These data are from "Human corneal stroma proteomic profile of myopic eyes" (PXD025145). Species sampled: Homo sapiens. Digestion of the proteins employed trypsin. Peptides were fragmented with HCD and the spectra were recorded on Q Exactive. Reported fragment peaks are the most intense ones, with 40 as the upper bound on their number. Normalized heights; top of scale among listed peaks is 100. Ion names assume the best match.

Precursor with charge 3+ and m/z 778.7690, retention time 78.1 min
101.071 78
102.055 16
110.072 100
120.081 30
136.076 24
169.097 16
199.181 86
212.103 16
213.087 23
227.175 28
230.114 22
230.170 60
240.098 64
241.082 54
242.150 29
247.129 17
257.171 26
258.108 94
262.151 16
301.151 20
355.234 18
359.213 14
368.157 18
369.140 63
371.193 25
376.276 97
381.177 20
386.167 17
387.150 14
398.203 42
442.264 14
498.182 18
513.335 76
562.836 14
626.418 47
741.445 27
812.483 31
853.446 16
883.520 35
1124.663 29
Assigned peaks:
y1 376.276
y2 513.335
y2^2 257.171
y3 626.418
y4 741.445
y5 812.483
y6 883.520
y6^2 442.264
y9 1124.663
y9^2 562.836
b2 227.175
b3 355.234
a2 199.181
int. QE-CO 230.114
int. QE-H2O 240.098
int. IQ 242.150
int. QE 258.108
int. QEQ-H2O 368.157
int. EQE-H2O 369.140
int. IQE 371.193
int. QEQ 386.167
int. EQE 387.150
Imm-Q 101.071
Imm-E 102.055
Imm-H 110.072
tag ion 230.170
Proposed peptides:
* LIQEQEQELVGALAADLHK(+229.16), probability 99%
PTMs: a TMT 6/10/11-plex tag on K19 | Calculated mass: 2333.2794 Da | Matched intensity: 78% | Bonds covered: 9 of 18 | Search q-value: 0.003 | Protein: Aldehyde dehydrogenase, dimeric NADP-preferring (ALDH3A1, P30838) | Species: Homo sapiens | Order not fixed by the main ion series: E4-V10, G11-L13